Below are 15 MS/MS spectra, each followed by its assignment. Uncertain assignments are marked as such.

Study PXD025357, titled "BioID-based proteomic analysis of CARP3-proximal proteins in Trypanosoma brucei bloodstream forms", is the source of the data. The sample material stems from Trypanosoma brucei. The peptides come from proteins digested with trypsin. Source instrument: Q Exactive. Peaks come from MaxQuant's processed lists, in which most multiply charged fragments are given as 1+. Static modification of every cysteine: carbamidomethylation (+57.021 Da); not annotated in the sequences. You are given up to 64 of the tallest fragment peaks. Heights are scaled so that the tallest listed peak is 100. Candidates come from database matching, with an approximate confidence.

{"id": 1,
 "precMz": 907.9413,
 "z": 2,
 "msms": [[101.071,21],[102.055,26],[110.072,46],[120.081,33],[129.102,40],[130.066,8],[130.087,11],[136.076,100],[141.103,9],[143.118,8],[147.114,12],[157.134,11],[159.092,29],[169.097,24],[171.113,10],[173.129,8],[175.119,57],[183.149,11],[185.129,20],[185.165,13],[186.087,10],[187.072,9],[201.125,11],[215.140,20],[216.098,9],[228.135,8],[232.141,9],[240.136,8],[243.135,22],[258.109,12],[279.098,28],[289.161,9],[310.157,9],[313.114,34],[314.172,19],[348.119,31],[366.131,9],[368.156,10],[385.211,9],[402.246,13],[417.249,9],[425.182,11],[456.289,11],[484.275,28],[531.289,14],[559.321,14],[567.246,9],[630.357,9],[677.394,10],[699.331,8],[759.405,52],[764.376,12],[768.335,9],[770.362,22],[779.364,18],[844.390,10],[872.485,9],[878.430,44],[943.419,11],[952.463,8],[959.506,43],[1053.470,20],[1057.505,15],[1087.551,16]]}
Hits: unassigned

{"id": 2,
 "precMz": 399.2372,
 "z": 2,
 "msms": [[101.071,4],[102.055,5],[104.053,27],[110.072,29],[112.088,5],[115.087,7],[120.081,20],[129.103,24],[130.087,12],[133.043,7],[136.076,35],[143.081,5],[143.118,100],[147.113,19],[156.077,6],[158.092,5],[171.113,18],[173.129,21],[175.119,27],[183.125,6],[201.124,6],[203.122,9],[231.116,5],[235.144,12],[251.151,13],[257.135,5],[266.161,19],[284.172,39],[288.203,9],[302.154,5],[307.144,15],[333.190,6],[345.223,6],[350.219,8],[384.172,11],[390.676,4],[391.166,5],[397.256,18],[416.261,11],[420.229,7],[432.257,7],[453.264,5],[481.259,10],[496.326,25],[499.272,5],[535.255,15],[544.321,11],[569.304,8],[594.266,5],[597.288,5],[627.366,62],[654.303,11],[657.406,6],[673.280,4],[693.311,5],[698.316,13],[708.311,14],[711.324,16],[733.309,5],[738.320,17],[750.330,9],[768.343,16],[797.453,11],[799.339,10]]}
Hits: {"GLMVIHK": "85%", "none of these": "15%"}
Elemental formula: C36H64N10O8S
Explained intensity: 47%
Annotation: a2 143.12, y5 627.37, y2 284.17, imm. H 110.07, imm. M 104.05, y4 496.33, y1-H2O 129.10, y2-H2O 266.16, y1 147.11, b2 171.11, y3 397.26, y1-NH3 130.09, MVIH internal 481.26, VIH internal 350.22, b3 302.15

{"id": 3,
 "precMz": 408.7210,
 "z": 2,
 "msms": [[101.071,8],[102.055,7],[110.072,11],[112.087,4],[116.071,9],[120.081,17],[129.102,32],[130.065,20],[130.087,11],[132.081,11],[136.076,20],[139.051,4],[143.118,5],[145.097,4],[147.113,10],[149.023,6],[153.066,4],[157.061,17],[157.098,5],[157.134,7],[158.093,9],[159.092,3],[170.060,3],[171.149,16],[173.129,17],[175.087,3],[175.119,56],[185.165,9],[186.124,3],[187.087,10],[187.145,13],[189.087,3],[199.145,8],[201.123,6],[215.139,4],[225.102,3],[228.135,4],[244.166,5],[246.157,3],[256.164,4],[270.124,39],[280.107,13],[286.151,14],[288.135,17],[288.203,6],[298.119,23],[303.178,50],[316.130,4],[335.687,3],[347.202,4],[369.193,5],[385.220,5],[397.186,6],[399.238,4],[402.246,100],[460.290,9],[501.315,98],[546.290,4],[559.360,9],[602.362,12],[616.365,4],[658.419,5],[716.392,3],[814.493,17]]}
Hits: {"ERVEGAR": "55%", "none of these": "45%"}
Annotation: y1 175.12, y3 303.18, b2 286.15, y1-NH3 158.09, a1 102.06, b3 385.22, imm. R-NH3 112.09, y6-NH3^2 335.69, y2 246.16

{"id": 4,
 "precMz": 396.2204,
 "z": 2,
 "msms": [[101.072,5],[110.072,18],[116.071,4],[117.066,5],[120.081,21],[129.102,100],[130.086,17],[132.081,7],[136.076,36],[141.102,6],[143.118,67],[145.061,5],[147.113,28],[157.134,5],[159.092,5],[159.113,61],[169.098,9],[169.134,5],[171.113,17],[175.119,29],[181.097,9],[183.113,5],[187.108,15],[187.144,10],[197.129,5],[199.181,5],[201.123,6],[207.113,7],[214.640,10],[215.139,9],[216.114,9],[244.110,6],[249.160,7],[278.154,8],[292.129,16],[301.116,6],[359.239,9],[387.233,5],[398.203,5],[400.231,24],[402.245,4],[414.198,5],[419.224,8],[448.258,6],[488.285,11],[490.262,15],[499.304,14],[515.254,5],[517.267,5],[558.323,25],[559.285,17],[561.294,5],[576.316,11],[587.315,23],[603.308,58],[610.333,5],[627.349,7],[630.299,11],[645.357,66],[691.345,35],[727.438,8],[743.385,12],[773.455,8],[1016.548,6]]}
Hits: no peptide assigned

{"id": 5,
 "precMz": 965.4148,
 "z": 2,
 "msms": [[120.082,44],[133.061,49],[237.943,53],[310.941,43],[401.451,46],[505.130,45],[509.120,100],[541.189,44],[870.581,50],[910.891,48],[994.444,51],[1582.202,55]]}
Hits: no peptide assigned

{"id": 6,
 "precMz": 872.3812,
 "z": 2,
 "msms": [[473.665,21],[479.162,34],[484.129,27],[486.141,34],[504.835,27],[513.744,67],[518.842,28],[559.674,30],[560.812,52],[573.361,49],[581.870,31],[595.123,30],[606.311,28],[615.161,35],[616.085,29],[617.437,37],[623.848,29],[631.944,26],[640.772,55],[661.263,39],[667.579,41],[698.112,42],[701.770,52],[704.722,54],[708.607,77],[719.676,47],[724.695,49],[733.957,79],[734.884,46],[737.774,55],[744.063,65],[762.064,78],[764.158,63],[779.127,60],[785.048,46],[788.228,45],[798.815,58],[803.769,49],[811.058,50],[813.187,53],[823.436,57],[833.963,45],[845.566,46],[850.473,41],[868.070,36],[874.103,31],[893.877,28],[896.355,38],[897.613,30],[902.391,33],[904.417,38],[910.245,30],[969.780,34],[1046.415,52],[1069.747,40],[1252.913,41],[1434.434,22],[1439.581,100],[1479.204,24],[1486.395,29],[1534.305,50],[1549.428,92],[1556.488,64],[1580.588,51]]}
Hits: {"FSMPM[Oxidation]SNGDRYHGTK": "30%", "FSM[Oxidation]PMSNGDRYHGTK": "25%", "none of these": "45%"}
Annotation for the first candidate: b12 1439.58

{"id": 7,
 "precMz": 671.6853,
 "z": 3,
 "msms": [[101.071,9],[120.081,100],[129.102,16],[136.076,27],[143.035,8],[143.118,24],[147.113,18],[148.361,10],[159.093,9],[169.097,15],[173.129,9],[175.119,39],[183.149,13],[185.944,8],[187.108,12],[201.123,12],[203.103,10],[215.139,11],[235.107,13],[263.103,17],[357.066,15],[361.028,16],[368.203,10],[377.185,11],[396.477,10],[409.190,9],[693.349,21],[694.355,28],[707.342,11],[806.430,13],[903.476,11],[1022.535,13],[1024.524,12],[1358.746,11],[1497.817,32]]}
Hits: not identified

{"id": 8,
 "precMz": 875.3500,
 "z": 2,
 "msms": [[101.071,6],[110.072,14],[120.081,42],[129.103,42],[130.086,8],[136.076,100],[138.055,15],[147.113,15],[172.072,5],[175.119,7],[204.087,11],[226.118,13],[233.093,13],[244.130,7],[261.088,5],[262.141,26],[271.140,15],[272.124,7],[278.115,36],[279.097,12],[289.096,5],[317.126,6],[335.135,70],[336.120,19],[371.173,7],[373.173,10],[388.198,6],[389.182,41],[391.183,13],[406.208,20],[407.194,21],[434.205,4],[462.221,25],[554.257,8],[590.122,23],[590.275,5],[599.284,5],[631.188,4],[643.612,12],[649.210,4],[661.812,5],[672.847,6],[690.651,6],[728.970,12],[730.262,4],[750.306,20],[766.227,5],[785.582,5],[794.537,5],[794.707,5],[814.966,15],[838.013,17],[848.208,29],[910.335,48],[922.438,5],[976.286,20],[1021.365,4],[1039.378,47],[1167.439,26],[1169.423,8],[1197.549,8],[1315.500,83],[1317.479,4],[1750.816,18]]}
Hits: not identified

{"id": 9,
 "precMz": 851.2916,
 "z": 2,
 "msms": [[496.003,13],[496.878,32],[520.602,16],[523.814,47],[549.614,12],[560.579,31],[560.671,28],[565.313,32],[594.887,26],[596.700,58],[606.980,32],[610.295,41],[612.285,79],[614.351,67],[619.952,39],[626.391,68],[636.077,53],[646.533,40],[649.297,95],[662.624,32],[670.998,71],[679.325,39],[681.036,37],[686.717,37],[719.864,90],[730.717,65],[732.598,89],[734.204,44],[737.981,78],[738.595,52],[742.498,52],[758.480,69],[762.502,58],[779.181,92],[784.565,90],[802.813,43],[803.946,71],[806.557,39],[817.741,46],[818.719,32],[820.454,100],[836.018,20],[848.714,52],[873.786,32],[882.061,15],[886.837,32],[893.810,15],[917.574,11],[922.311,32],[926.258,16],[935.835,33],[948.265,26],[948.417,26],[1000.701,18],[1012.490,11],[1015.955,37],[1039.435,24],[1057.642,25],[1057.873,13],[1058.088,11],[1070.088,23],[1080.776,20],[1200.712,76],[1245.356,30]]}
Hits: no confident match

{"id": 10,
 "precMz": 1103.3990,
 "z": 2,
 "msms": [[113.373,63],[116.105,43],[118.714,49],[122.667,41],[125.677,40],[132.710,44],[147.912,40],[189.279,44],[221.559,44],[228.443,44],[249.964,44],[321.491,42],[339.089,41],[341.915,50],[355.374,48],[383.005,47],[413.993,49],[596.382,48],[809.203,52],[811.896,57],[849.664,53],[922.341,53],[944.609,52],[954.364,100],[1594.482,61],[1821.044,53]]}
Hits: no reliable match

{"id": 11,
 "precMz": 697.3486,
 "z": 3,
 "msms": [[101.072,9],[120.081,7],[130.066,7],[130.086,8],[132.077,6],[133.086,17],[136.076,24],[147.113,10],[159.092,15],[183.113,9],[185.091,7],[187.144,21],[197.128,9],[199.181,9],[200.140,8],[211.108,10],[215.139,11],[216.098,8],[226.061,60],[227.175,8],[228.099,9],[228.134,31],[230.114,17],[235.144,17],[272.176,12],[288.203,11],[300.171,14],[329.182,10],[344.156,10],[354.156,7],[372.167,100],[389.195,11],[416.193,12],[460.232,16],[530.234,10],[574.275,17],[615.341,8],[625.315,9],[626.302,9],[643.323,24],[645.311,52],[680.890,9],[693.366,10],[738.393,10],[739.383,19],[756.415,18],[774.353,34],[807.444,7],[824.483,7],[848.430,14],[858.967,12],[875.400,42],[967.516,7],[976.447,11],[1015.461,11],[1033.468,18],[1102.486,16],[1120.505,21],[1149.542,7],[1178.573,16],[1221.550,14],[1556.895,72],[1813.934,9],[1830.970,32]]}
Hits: not identified

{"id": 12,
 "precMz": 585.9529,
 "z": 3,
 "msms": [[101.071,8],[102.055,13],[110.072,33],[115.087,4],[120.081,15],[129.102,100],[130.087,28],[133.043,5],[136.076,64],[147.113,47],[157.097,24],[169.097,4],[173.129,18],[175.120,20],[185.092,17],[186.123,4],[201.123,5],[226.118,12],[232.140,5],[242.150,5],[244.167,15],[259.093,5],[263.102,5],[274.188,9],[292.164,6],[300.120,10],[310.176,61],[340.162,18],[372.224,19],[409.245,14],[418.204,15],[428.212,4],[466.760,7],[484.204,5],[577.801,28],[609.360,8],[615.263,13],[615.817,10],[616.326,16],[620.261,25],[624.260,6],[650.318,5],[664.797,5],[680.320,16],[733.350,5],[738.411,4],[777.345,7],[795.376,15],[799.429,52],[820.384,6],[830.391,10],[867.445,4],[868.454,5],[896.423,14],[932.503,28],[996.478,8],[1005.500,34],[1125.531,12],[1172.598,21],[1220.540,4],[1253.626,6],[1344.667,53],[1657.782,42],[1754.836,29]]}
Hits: unassigned

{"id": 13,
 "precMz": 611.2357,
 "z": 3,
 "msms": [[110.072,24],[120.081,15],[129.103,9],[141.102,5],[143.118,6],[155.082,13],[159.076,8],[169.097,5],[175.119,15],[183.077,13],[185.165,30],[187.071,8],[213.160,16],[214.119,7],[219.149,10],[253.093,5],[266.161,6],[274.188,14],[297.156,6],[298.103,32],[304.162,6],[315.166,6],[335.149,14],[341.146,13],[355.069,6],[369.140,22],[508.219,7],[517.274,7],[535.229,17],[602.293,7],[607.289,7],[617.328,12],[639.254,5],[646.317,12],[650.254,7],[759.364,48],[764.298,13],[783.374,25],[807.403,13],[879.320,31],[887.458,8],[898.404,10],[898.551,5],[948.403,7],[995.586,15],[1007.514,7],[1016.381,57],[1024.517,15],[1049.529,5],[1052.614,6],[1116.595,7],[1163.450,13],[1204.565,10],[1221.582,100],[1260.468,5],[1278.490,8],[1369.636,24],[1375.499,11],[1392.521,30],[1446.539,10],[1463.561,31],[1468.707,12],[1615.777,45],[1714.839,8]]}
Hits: unknown

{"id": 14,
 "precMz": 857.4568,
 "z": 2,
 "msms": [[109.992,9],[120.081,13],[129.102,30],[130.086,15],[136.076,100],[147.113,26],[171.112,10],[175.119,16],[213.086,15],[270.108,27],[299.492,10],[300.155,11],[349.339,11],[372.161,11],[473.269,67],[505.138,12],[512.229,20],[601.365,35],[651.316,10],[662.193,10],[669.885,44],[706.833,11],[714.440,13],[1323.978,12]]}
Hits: {"[Gln->pyro-Glu]-QTYPDGLEILKPTQK": "90%"}
Elemental formula: C78H124N18O25
Explained intensity: 73%
Annotation: imm. Y 136.08, y4 473.27, y12^2 669.89, y5 601.37, y1-H2O 129.10, PDG internal 270.11, y1 147.11, y1-NH3 130.09, b2 213.09, y6 714.44, GLE internal 300.16, GL internal 171.11

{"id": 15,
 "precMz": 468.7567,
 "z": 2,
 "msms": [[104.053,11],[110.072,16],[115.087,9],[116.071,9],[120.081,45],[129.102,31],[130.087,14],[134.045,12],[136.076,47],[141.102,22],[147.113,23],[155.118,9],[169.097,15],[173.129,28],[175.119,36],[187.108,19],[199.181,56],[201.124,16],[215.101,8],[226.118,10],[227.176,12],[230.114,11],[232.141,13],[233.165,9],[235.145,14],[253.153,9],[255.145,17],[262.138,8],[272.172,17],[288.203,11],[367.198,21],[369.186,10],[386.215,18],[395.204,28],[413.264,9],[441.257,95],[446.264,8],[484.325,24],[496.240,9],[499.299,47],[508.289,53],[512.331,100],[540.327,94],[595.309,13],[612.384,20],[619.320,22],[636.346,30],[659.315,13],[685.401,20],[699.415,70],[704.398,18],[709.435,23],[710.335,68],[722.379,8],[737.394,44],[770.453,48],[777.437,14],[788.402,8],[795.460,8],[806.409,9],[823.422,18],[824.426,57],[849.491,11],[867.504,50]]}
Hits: {"LLDVEGYK": "95%"}
Elemental formula: C43H69N9O14
Explained intensity: 19%
Annotation: y6 710.34, a2 199.18, imm. Y 136.08, y1-H2O 129.10, y1 147.11, y3 367.20, y7 823.42, y1-NH3 130.09, y5 595.31, b2 227.18, y4 496.24